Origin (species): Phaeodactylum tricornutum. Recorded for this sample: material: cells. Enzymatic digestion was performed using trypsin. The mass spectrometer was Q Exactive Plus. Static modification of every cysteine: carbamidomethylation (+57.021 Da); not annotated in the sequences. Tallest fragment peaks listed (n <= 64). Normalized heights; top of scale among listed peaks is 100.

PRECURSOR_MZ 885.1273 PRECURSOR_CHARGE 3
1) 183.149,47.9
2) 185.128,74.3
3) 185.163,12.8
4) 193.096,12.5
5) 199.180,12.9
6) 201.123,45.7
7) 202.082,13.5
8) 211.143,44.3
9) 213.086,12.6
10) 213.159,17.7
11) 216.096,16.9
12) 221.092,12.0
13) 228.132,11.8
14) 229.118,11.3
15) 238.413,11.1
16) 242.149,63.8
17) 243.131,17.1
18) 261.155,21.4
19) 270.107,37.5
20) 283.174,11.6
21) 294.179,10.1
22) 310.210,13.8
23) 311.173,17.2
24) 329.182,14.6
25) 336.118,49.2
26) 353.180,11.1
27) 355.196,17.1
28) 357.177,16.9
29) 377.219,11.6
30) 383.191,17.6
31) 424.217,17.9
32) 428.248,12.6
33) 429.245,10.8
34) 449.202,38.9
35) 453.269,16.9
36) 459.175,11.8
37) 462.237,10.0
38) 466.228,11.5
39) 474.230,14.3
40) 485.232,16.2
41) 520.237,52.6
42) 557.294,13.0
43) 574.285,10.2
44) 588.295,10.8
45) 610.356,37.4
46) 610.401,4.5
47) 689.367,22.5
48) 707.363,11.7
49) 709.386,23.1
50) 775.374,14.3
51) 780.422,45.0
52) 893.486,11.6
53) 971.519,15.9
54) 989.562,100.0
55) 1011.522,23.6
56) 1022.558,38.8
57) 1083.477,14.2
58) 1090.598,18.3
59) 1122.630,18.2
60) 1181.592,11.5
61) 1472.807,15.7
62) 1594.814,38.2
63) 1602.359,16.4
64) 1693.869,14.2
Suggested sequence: ALGYDIGASLVEDDIVELASSLM(ox)KK - very likely, 90%
PTMs: oxidation on M23; Elemental formula: C116H193N27O41S; Theoretical neutral mass: 2652.3568 Da; Error: +1.2 ppm; Share of listed intensity explained: 32%; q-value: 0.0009; Protein's organism: Phaeodactylum tricornutum; Order not fixed by the main ion series: A1-L2, Y4-D5, I6-V16, E17-L18, S20-K25
What each peak is: b2 at 185.13; int GAS at 216.10; b3 at 242.15; int IGAS at 329.18; int GYD at 336.12; y6 2+ at 355.20; int DIGA at 357.18; int LGYD at 449.20; b5 at 520.24; y6 at 709.39; y7 at 780.42; y9 at 1022.56